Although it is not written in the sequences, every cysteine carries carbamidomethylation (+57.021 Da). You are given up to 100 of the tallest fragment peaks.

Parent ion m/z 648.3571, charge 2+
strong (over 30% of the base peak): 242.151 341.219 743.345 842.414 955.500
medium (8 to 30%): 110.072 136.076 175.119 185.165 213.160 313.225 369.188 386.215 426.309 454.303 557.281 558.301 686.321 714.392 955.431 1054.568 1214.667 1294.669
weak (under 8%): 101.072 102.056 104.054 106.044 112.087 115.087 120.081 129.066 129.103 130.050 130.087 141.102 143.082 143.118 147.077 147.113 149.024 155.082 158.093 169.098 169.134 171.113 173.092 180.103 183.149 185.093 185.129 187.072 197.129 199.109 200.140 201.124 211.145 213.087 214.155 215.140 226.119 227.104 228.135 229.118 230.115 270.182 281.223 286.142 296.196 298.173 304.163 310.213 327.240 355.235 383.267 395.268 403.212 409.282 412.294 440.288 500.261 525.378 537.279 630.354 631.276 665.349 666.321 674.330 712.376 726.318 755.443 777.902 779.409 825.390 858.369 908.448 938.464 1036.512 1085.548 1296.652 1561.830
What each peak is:
m/z 175.119: y1
m/z 386.215: y3
m/z 500.261: y4
m/z 557.281: y5
m/z 686.321: y6
m/z 743.345: y7
m/z 842.414: y8
m/z 955.500: y9
m/z 1054.568: y10
m/z 129.066: b2
m/z 242.151: b3
m/z 341.219: b4
m/z 454.303: b5
m/z 158.093: y1-NH3
m/z 369.188: y3-NH3
m/z 726.318: y7-NH3
m/z 825.390: y8-NH3
m/z 938.464: y9-NH3
m/z 101.072: a2
m/z 214.155: a3
m/z 313.225: a4
m/z 426.309: a5
m/z 143.118: internal-GI-CO
m/z 171.113: internal-GI
m/z 185.165: internal-IV-CO
m/z 187.072: internal-GE
m/z 213.160: internal-IV
m/z 270.182: internal-GIV
m/z 286.142: internal-VGE
m/z 383.267: internal-GIVL
m/z 102.056: imm E
m/z 112.087: imm R-NH3
Peptide: AGIVLVGEGNPNR - secure
Monoisotopic mass: 1294.6993 Da | Precursor error: +0.2 ppm | Explained intensity: 66% | Bonds covered: 10 of 12 | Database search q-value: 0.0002 | Protein: DUF4191 domain-containing protein (SRIMR7_30015, A0ABY3Z7V4) | Protein positions: 132-144 | Organism: Streptomyces rimosus | Precursor neutral mass: 1294.700 Da

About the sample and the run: The sample under study is from Streptomyces rimosus subsp. rimosus. Recorded for this sample: material: cells. The peptides result from digestion with trypsin. Instrument: Q Exactive HF. Charge deconvolution was applied to those fragments whose charge was readable.